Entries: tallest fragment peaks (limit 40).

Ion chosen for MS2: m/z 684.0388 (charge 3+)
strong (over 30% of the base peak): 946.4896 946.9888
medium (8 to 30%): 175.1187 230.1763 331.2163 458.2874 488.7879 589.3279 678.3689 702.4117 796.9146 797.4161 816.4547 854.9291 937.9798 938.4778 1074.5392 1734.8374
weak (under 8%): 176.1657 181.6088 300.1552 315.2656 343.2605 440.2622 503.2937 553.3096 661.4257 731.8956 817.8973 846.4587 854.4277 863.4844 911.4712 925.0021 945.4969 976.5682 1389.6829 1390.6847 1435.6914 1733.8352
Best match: (tmt)-LDMLNEELSDK(tmt)ER
Estimated confidence: 99%
Elemental formula: C81[13C]8H150N20[15N]2O30S; Monoisotopic mass: 2049.0818 Da; Error: +6.2 ppm; Bond coverage: 10 of 12; Organism: Escherichia coli; Neutral mass: 2049.095 Da
Peak annotations: 175.1187 y1 | 661.4257 y3 | 331.2163 y3^2 | 863.4844 y5 | 976.5682 y6 | 488.7879 y6^2 | 553.3096 y7^2 | 796.9146 y11^2 | 854.4277 y12^2 | 343.2605 b1 | 458.2874 b2 | 589.3279 b3 | 702.4117 b4 | 816.4547 b5 | 945.4969 b6 | 1074.5392 b7 | 1389.6829 b10 | 846.4587 y5-17 | 315.2656 a1 | 678.3689 prec-17^3 | 797.4161 y11^2 iso1 | 1390.6847 b10 iso1

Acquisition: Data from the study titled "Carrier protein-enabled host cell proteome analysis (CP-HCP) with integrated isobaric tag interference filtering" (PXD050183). Species sampled: Escherichia coli. Experimental condition: strain: DH5-alpha; material: cell lysate digest; medium: LB broth. Proteins were cut into peptides with trypsin. The fragmentation method was HCD, and the measurements were made on Orbitrap Fusion.